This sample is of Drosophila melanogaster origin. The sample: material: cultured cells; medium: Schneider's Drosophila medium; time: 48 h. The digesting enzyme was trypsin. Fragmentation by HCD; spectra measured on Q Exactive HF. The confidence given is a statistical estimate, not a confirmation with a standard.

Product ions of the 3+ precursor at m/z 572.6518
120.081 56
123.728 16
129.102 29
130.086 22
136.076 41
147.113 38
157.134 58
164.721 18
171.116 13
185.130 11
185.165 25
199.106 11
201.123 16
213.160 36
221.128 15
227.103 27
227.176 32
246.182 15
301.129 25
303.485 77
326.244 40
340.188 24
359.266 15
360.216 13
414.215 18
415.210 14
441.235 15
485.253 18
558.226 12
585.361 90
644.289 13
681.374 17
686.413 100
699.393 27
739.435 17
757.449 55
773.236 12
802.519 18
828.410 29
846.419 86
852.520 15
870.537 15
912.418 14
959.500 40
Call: AIYHLTM(+15.99)LATPELVK - secure
Modified residues: oxidation on M7; Precursor error: +0.5 ppm; Share of listed intensity explained: 70%; Backbone bonds with an ion: 10 of 14; Precursor neutral mass: 1714.934 Da; Order not fixed by the main ion series: A1-I2, Y3-H4, L5-T6, P11-E12
Marked peaks:
686.413,y6
585.361,y5
846.419,b7
157.134,a2
757.449,y7
136.076,imm(Y)
959.500,b8
147.113,y1
213.160,int. LV
828.410,b7-H2O
129.102,y1-H2O
699.393,b6
227.103,int. PE
301.129,int. YH
185.165,int. LV-CO
340.188,int. PEL
130.086,y1-NH3
414.215,int. IYH
485.253,b4
739.435,y7-H2O
681.374,b6-H2O
246.182,y2
359.266,y3
441.235,int. TPEL
852.520,y8-H2O
870.537,y8
185.130,b2